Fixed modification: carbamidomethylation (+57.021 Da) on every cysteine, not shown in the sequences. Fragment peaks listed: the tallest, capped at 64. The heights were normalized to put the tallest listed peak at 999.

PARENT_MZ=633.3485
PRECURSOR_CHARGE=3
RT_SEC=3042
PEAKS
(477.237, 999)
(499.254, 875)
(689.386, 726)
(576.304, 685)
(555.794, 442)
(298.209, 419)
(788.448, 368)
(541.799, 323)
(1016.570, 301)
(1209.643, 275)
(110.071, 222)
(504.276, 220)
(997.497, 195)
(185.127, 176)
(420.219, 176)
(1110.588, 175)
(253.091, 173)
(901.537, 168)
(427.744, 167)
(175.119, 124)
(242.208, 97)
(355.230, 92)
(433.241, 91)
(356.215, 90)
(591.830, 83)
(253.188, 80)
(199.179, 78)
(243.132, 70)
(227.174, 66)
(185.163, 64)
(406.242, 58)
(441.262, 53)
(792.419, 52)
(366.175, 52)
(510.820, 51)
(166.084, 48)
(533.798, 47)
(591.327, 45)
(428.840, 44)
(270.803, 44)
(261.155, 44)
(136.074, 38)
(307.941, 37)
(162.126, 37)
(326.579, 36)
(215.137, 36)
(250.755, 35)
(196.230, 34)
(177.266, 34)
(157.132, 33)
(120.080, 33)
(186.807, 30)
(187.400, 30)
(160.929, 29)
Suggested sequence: (+42.01)-M(+15.99)DKAKIHDIVLVGGSTR - 0.90
Mods: acetylation on the N-terminus and oxidation on M1
Molecular formula: C81H140N24O26S
Mass error: +7.7 ppm
Protein: Heat shock 70 kDa protein 1-like (HSPA1L, P34931)
Organism: Homo sapiens
Neutral mass: 1897.024 Da
Matched peaks: imm(H) (110.071) | y1 (175.119) | int HD (253.091) | int IHD (366.175) | y4 (420.219) | y5 (477.237) | b9²⁺ (555.794) | y6 (576.304) | y7 (689.386) | y8 (788.448) | y9 (901.537) | y10 (1016.570) | b10 (1209.643)

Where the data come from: The sample material stems from Homo sapiens. Proteins were proteolysed with trypsin. Fragmentation used: HCD.